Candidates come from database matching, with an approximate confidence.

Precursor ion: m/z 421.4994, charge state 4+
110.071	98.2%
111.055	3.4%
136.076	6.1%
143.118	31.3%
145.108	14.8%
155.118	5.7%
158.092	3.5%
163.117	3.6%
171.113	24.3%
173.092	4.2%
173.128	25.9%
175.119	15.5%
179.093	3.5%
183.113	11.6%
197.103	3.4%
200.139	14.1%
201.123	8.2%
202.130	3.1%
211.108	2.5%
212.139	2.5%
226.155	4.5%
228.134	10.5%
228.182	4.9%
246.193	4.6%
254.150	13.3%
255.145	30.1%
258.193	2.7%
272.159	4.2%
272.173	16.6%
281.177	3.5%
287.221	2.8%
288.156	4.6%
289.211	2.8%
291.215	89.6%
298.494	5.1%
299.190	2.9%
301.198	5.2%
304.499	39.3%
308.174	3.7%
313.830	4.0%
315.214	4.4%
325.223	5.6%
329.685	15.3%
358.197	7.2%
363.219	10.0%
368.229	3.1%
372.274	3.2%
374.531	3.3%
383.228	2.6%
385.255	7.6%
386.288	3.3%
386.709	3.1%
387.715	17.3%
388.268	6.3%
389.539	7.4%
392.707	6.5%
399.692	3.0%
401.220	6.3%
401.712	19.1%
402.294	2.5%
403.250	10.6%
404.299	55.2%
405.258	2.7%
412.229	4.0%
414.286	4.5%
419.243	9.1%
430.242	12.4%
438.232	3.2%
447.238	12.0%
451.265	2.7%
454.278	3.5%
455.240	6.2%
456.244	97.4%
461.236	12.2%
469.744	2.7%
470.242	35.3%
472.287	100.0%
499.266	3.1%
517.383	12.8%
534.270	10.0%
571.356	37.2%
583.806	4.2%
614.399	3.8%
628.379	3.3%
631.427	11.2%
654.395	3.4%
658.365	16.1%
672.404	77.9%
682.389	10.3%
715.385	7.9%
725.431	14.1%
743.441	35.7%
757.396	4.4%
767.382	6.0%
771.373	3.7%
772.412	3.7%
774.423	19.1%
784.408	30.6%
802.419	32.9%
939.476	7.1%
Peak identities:
291.215	y1
404.299	y2
517.383	y3
631.427	y4
258.193	b1
272.173	b3++
658.365	b4
329.685	b4++
715.385	b5
358.197	b5++
802.419	b6
401.712	b6++
939.476	b7
470.242	b7++
313.830	b7+++
583.806	b9++
389.539	b9+++
386.288	y2-H2O
614.399	y4-NH3
784.408	b6-H2O
392.707	b6-H2O++
461.236	b7-H2O++
774.423	a6
110.071	imm. H
145.108	tag ion
Top hit: (itraq4)-IREDGSHINIIK(itraq4) (prob. 99%)
Formula: C68[13C]6H127N21[15N]2O21
Precursor error: -2.0 ppm
Bond coverage: 10 of 11
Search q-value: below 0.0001
Protein match: Serine protease inhibitor Kazal-type 2 (Spink2, Q8BMY7)
Precursor neutral mass: 1681.968 Da

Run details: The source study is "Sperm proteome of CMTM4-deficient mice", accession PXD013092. The analysed material came from Mus musculus. Sample details: material: sperm; itraq mix: Cmtm4 knockout and wild type. Cleavage enzyme: trypsin. The experiment used Q Exactive as its mass spectrometer.